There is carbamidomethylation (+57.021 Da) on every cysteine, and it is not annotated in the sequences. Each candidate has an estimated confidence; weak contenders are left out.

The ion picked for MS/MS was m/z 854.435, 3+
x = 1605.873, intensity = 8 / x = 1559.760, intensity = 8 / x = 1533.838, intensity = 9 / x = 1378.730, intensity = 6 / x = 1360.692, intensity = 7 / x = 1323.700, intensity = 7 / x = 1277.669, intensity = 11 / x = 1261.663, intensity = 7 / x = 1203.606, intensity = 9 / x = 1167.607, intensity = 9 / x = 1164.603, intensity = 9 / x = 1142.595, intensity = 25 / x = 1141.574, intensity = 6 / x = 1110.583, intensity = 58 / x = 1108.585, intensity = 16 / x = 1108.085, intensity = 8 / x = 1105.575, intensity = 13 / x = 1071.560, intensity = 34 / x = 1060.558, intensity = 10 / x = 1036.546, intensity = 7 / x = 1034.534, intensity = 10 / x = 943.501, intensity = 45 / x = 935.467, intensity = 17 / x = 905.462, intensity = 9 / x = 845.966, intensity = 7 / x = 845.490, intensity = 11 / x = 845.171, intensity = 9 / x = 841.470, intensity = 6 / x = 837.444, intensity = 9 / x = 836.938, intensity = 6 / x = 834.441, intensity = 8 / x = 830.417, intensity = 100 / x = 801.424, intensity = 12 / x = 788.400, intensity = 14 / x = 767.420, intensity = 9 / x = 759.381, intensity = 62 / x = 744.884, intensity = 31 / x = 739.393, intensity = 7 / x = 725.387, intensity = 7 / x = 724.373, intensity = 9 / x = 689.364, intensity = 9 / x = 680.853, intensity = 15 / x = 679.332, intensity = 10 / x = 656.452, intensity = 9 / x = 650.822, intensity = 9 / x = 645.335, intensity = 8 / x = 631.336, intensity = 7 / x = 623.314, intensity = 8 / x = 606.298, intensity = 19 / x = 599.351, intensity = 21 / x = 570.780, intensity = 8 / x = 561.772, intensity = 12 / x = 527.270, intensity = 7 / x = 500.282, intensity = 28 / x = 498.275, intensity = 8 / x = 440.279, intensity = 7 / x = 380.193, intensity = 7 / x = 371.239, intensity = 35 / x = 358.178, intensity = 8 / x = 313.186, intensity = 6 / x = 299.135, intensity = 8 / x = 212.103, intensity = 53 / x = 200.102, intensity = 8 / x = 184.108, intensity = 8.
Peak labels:
184.108: int(PN-28)
200.102: a_2
212.103: int(PN)
299.135: int(NPS)
313.186: int(LAQ)
371.239: y_3
380.193: y_6^2+
500.282: y_4
599.351: y_5
759.381: y_6
830.417: y_7
905.462: y_16^2+
943.501: y_8
1071.560: y_9
1110.583: y_20^2+
1142.595: y_10
1167.607: y_21^2+
1559.760: y_14
ID: [Carbamyl]-SPNPSLLHLCGSLAQLACVEPVR - 0.99
Modifications: carbamylation on the N-terminus
Molecular formula: C109H181N33O34S2
Theoretical neutral mass: 2560.2890 Da
Explained intensity: 54%
From protein: E3 ubiquitin-protein ligase UBR4 (UBR4, Q5T4S7)
Position in protein: 1441-1463
Measured neutral mass: 2560.283 Da

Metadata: Origin (species): Homo sapiens. Experimental condition: strain: BT-474; material: cultured breast cancer cells; extract: full proteome, hydrophilic strong anion exchange fractionation; fraction: 4. The proteins had been digested by trypsin. Fragmentation type: HCD.